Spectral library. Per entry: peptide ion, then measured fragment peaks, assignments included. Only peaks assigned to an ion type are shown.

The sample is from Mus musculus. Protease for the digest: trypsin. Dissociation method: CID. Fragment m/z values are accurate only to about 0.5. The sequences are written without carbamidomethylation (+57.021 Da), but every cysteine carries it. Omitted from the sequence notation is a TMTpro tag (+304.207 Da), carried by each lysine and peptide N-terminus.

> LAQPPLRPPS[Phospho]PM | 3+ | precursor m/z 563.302
247.14 2 y2
418.31 4 b1
462.94 2 b6²⁺
487.88 37 y8²⁺
489.31 8 b2
490.33 3 b2 iso1
510.26 2 y5-H3PO4
536.70 100 y9²⁺
541.21 11 b7²⁺
608.22 3 y5
617.38 55 b3
618.33 24 b3 iso1
672.80 11 b10-H3PO4²⁺
764.26 2 y6
876.40 5 y8-H3PO4
1071.46 2 y9
Estimated probability: 99%